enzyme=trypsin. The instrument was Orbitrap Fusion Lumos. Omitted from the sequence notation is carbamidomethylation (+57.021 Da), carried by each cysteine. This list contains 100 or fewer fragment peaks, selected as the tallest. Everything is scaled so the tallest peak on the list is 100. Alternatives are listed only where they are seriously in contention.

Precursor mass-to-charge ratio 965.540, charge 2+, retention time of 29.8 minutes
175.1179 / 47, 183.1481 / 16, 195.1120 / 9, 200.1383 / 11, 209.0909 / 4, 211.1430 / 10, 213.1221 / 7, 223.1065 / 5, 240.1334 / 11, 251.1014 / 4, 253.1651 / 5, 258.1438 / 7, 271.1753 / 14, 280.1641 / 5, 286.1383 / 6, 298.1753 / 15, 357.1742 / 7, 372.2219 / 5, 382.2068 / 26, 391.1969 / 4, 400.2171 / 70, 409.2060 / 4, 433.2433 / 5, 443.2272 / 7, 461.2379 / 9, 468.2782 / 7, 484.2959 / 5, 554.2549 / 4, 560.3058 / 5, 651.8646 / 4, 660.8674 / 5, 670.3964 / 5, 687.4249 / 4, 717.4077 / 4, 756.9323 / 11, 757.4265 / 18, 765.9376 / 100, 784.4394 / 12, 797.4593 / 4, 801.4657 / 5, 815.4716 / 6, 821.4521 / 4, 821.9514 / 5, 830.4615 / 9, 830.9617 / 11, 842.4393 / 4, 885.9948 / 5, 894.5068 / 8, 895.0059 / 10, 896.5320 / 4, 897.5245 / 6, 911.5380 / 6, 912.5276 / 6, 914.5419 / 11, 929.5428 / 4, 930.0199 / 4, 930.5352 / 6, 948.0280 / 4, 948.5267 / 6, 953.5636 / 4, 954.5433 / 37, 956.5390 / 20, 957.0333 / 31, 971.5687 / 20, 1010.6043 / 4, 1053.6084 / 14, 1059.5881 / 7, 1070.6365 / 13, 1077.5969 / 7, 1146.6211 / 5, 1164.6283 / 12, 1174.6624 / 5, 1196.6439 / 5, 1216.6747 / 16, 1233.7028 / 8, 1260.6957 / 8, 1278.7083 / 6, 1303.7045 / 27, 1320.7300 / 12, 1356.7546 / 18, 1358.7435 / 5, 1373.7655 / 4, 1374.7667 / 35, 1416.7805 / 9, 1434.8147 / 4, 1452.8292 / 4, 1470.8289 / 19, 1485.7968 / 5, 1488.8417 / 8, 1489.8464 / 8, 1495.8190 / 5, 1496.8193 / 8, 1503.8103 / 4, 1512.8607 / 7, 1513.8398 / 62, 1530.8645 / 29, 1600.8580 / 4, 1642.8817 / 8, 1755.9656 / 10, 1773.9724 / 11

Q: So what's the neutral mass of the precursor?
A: 1929.065 Da, i.e. (m/z − 1.00728) × 2.

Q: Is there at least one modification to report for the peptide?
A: No modification to report.

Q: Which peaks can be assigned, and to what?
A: y1+ at 175.1179; y6+ at 687.4249; y7+ at 801.4657; y8+ at 914.5419; y9+ at 971.5687; y10+ at 1070.6365; y11+ at 1233.7028; y12+ at 1320.7300; y12++ at 660.8674; y13++ at 717.4077; y14+ at 1530.8645; y14++ at 765.9376; y15++ at 830.4615; y16++ at 894.5068; y17++ at 930.0199; b3+ at 271.1753; b4+ at 400.2171; b17+ at 1755.9656; y4-NH3+ at 484.2959; y6-NH3+ at 670.3964; y7-NH3+ at 784.4394; y8-H2O+ at 896.5320; y8-NH3+ at 897.5245; y9-H2O+ at 953.5636; y9-NH3+ at 954.5433; y10-NH3+ at 1053.6084; y11-NH3+ at 1216.6747; y12-NH3+ at 1303.7045; y12-H2O++ at 651.8646; y13-NH3+ at 1416.7805; y14-H2O+ at 1512.8607; y14-NH3+ at 1513.8398; y14-H2O++ at 756.9323; y14-NH3++ at 757.4265; y15-NH3+ at 1642.8817; y15-H2O++ at 821.4521; y15-NH3++ at 821.9514; y16-NH3++ at 885.9948; b3-H2O+ at 253.1651; b4-H2O+ at 382.2068; b8-H2O+ at 842.4393; a4+ at 372.2219; prec-H2O++ at 956.5390; prec-NH3++ at 957.0333; internal PL-CO at 183.1481; internal AK at 200.1383; internal PL at 211.1430; internal SY-CO at 223.1065; internal KE-H2O at 240.1334; internal SY at 251.1014; internal KE at 258.1438; internal PLS-H2O at 280.1641; internal PLS at 298.1753; internal YVGI at 433.2433; internal PLSY at 461.2379; internal KEPL at 468.2782; internal PLSYV at 560.3058; y15++ 13C at 830.9617; y16++ 13C at 895.0059

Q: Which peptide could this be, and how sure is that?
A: AAKEPLSYVGINSVGLRR (0.99)

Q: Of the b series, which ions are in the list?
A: b3, b4 and b17.